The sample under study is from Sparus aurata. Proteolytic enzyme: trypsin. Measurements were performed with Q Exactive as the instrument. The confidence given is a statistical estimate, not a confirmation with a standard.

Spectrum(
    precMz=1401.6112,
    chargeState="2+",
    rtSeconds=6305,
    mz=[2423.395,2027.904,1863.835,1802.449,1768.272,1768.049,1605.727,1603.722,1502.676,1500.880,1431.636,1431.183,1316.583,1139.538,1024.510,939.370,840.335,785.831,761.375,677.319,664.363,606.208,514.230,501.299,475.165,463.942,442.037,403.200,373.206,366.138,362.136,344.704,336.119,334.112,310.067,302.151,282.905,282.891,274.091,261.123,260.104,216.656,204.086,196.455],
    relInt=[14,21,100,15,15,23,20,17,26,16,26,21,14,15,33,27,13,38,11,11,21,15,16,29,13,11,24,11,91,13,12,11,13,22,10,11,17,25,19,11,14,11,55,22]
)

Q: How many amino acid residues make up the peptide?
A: Residues: 23.

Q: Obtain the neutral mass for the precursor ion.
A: That works out to 2801.208 Da: (m/z − 1.00728) × 2.

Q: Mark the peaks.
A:
ion	m/z
y3 +PEK	373.206
y4 +K	501.299
y5 +Y	664.363
y8 +TC(cam)V	1024.510
y9 +D	1139.538
y11 +YE	1431.636
y12 +A	1502.676
y13 +T	1603.722
y15 +PY	1863.835
b3 +GLM	302.151
b4 +T	403.200
b8	939.370
b5-H2O	514.230
int C(cam)V	260.104
int YP	261.123
int MTE	362.136
int TEED	475.165

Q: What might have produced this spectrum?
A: GLMTEEDYPYTAYEDTC(cam)VYKPEK
Assignment confidence: 0.99

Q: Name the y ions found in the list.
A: y3, y4, y5, y8, y9, y11, y12, y13 and y15.

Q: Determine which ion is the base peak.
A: Assignment for m/z 1863.835: y15, i.e. the last 15 residues (PYTAYEDTCVYKPEK), charge 1+.

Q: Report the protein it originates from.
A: Pro-cathepsin H (CTSH, A0A671XI91), residues 196 to 218.